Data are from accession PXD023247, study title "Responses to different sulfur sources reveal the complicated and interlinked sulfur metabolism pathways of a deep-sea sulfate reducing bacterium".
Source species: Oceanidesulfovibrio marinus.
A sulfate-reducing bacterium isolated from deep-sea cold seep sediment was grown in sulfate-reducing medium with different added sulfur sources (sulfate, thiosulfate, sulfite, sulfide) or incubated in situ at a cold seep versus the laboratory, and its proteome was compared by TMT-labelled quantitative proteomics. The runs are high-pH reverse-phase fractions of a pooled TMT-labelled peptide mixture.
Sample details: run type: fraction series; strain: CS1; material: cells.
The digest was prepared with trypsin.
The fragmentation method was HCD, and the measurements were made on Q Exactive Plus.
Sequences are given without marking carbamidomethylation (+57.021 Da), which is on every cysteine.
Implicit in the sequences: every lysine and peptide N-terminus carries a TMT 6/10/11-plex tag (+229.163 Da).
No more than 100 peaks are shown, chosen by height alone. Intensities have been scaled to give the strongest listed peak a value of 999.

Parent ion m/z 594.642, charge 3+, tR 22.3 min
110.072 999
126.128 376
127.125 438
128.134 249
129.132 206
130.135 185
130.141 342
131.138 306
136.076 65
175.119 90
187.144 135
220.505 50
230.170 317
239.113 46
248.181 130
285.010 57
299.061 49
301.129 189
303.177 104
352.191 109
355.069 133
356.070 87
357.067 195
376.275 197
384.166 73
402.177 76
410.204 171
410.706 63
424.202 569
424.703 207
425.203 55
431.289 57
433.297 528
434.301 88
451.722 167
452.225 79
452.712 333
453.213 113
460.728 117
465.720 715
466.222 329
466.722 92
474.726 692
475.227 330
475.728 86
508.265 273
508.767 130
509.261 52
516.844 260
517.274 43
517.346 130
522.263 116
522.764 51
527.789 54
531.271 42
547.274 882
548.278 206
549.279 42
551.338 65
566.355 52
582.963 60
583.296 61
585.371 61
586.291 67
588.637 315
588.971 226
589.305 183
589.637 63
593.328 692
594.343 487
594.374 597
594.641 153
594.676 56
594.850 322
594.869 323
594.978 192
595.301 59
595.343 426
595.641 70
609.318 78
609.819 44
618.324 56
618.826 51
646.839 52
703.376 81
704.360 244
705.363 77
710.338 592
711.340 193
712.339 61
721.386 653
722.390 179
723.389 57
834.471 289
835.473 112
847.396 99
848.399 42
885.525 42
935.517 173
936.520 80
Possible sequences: {"MADYHTIQCGK": 0.99}
Elemental formula: C71[13C]8H126N18[15N]2O22S2; Explained intensity: 66%; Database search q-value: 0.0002; Organism: Oceanidesulfovibrio marinus
Peak labels: 110.072 is immonium H | 126.128 is reporter | 127.125 is reporter | 128.134 is reporter | 129.132 is reporter | 130.135 is reporter | 130.141 is reporter | 131.138 is reporter | 136.076 is immonium Y | 230.170 is cleaved tag | 239.113 is int HT | 301.129 is int YH | 376.275 is y1 | 384.166 is int YHT-H2O | 402.177 is int YHT | 424.202 is b5++ | 424.703 is b5++ isotope | 425.203 is b5++ 2nd isotope | 433.297 is y2 | 434.301 is y2 isotope | 465.720 is b6-H2O++ | 466.222 is b6-H2O++ isotope | 466.722 is b6-H2O++ 2nd isotope | 474.726 is b6++ | 475.227 is b6++ isotope | 475.728 is b6++ 2nd isotope | 522.263 is b7-H2O++ | 522.764 is b7-H2O++ isotope | 527.789 is y7-H2O++ | 531.271 is b7++ | 547.274 is b3 | 548.278 is b3 isotope | 549.279 is b3 2nd isotope | 586.291 is b8-H2O++ | 588.637 is prec-H2O+++ | 588.971 is prec-H2O+++ isotope | 589.305 is prec-H2O+++ 2nd isotope | 589.637 is prec-H2O+++ 3rd isotope | 594.641 is prec+++ | 609.318 is y8-H2O++ | 609.819 is y8-H2O++ isotope | 618.324 is y8++ | 618.826 is y8++ isotope | 703.376 is y4-H2O | 704.360 is y4-NH3 | 705.363 is y4-NH3 isotope | 710.338 is b4 | 711.340 is b4 isotope | 712.339 is b4 2nd isotope | 721.386 is y4 | 722.390 is y4 isotope | 723.389 is y4 2nd isotope | 834.471 is y5 | 835.473 is y5 isotope | 847.396 is b5 | 848.399 is b5 isotope | 935.517 is y6 | 936.520 is y6 isotope